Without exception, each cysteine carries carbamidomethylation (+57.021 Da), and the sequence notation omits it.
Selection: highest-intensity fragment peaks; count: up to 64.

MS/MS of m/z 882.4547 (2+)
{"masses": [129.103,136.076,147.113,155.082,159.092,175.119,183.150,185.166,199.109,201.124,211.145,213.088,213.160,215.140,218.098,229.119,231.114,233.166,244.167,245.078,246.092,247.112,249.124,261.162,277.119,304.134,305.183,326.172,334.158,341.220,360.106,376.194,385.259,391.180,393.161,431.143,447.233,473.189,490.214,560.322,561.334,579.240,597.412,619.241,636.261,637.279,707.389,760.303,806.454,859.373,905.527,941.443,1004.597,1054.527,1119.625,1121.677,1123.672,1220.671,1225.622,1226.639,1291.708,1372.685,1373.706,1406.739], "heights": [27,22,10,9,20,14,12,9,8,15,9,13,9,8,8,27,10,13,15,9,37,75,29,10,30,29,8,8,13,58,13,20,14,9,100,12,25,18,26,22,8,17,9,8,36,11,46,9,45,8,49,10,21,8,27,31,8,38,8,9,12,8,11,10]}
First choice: LDEDATN[+0.9840]VVVFLASNR
Conf.: 0.99
Alternative assignments: nothing close
Modified residues: deamidation on N7 | Molecular formula: C76H122N20O28 | Calculated mass: 1762.8737 Da | Intensity explained: 34% | Bond coverage: 13 of 15 | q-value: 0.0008 | Measured neutral mass: 1762.895 Da | Residues the ladder does not order: L1-D2, S14-N15
Matched peaks:
905.53,y_8
707.39,y_6
806.45,y_7
1220.67,y_11
229.12,b_2
1119.63,y_10
447.23,y_4
560.32,y_5
1004.60,y_9
376.19,y_3
473.19,b_4
201.12,a_2
175.12,y_1
360.11,internal-DED
431.14,internal-DEDA
1291.71,y_12
1406.74,y_13
760.30,b_7
859.37,b_8

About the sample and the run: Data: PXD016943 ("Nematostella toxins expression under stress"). In terms of species, the sample is from Nematostella vectensis. Protein digestion was performed with trypsin. Mass spectrometer Q Exactive, fragmentation HCD.